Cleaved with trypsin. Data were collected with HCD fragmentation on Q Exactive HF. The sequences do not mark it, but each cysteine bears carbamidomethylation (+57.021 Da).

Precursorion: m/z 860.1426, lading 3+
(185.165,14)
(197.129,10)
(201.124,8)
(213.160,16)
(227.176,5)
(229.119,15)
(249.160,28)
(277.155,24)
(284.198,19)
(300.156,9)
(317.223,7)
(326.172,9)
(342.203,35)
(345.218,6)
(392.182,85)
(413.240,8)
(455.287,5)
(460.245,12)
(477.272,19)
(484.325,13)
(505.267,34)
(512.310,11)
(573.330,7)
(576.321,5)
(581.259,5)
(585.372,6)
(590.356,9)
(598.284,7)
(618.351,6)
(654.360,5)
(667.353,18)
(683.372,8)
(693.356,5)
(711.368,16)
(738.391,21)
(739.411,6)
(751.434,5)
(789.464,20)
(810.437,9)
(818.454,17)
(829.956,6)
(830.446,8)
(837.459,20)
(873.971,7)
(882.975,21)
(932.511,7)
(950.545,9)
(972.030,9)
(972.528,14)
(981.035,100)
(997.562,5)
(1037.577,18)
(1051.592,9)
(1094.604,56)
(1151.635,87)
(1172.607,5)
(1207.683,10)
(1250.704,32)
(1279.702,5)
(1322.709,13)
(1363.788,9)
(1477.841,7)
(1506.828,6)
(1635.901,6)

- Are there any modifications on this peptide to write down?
  Modifications to report: none.

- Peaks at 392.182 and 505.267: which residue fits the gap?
  Subtraction gives 113.085, which matches the residue mass of leucine or isoleucine (L/I) (113.084).

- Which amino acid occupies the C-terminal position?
  Arginine, R.

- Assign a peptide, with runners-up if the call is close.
  YLDLLPVEGTNLVGPHAGFTPLVR (0.99)

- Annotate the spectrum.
  m/z 981.04: y19 2+
m/z 1151.64: y11
m/z 392.18: b3
m/z 1094.60: y10
m/z 342.20: int LDL
m/z 505.27: b4
m/z 1250.70: y12
m/z 249.16: a2
m/z 277.16: b2
m/z 882.98: y17 2+
m/z 789.46: y7
m/z 477.27: a4
m/z 1037.58: y20 2+
m/z 818.45: y16 2+
m/z 213.16: int LV
m/z 229.12: int LD
m/z 972.53: y19-NH3 2+
m/z 185.17: int LV-CO
m/z 484.33: y4
m/z 197.13: int PV
m/z 972.03: y19-H2O 2+
m/z 1363.79: y13
m/z 326.17: int PVE
m/z 590.36: a5
m/z 201.12: int LD-CO
m/z 932.51: y18 2+
m/z 873.97: y17-H2O 2+
m/z 598.28: int PVEGTN
m/z 1477.84: y14
m/z 618.35: b5
m/z 585.37: y5
m/z 1635.90: y16
m/z 455.29: int LDLL
m/z 227.18: int LL
m/z 576.32: y11 2+
m/z 997.56: y9

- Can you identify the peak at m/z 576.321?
  The peak at m/z 576.321 belongs to y11 2+, i.e. the last 11 residues (GPHAGFTPLVR), charge 2+.

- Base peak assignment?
  For m/z 981.035, the assignment is y19 2+: the last 19 residues (PVEGTNLVGPHAGFTPLVR), charge 2+.